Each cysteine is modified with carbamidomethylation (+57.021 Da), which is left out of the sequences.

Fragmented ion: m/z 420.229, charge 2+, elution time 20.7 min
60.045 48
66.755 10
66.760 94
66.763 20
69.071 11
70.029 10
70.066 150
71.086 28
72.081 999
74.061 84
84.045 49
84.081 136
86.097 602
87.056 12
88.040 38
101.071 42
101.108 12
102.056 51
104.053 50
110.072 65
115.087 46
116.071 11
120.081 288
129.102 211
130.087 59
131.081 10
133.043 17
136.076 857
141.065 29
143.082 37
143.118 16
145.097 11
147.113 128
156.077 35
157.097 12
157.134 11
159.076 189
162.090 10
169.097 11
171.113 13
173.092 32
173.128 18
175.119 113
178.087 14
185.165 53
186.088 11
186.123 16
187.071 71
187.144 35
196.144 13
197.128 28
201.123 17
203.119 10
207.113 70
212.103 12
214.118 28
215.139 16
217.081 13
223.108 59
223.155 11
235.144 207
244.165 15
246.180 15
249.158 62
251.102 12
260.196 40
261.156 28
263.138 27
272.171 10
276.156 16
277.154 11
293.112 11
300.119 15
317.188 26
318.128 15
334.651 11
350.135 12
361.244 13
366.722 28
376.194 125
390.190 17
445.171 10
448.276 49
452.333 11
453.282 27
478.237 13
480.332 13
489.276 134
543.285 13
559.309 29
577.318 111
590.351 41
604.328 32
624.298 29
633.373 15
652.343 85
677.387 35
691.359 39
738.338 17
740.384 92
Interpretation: VYESTLK (prob. 0.99)
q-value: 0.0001
Precursor neutral mass: 838.443 Da
Peak annotations:
72.081,immonium V
136.076,immonium Y
86.097,immonium L/I
129.102,y1-H2O
235.144,a2
84.081,immonium K-NH3
147.113,y1
577.318,y5
740.384,y6
74.061,immonium T
130.087,y1-NH3
102.056,immonium E
84.045,immonium E-H2O
448.276,y4
60.045,immonium S
260.196,y2
187.144,int(TL-CO)
559.309,y5-H2O
197.128,int(TL-H2O)
263.138,b2
215.139,int(TL)
318.128,int(EST)
300.119,int(EST-H2O)
361.244,y3
217.081,int(ES)
101.108,immonium K
293.112,int(YE)
Further peaks fit a co-eluting peptide: DAYINSR, charge 2, m/z 419.71; its peaks: y1 175.119, b2 187.071, b3 350.135, y3 376.194, y4 489.276, y5 652.343

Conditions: Organism(s): Giardia lamblia ATCC 50803. Conditions of this sample: material: trophozoite cells; medium: TYI-S-33; strain: WB-C6; genotype: parental, metronidazole sensitive. The protease used was trypsin. The instrument in this experiment was Q Exactive Plus; ions were fragmented by HCD.